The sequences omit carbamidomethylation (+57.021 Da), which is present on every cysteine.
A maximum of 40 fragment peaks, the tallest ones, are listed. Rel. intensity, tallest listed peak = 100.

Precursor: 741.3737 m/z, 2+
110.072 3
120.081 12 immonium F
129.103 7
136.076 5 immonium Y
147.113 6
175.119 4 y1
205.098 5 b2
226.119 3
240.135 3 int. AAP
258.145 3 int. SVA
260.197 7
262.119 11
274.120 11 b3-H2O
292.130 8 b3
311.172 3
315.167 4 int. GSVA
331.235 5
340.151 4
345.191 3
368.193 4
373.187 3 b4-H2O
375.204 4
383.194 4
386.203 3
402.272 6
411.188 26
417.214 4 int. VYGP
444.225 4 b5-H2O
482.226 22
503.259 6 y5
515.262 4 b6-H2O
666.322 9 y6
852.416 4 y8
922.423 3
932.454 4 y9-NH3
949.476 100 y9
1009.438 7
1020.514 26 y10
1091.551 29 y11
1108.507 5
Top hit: FGSVAAPSVYGPSSR (prob. 99%)
Monoisotopic mass: 1480.7310 Da
Error: +1.2 ppm
Bonds covered: 9 of 14
Measured neutral mass: 1480.733 Da

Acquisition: The sample under study is from Trypanosoma brucei. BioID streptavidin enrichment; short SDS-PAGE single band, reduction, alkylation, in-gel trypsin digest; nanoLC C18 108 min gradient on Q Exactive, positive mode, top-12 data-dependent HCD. Conditions of this sample: material: cells; time: bloodstream form. The digestion used trypsin. The spectra were recorded on Q Exactive. Fragments with a clear isotope pattern were recalculated as singly charged ions.